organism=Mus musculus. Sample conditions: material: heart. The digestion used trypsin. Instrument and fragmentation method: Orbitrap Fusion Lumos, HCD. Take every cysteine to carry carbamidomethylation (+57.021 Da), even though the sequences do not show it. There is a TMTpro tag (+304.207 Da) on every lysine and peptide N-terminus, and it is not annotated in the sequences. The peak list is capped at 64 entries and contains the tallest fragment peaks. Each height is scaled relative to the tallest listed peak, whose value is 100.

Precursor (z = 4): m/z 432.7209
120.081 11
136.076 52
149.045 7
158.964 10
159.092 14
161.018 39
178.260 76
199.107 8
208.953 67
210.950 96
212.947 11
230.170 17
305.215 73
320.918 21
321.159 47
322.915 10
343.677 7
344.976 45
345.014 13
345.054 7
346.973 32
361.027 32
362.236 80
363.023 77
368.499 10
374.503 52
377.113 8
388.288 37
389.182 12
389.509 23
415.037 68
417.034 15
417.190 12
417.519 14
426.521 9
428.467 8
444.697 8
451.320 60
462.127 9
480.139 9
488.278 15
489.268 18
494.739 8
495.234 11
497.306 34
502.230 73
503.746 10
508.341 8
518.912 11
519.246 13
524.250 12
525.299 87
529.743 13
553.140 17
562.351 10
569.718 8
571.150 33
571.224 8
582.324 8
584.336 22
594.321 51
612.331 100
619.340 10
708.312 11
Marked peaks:
ion	m/z
Y immonium	136.076
whole tag	305.215
b1	362.236
precursor-NH3 4+	428.467
y4-H2O 2+	444.697
y1	451.320
a2	497.306
y5 2+	502.230
b2	525.299
int PE[Cation:Ca]CQ	553.140
y2-NH3	562.351
a3	584.336
b3-H2O	594.321
b3	612.331
Best candidate: GYSIPECQK and a calcium ion in place of two protons (+37.947 Da), position not fixed by the fragments, probable, 90%
Precursor neutral mass: 1726.854 Da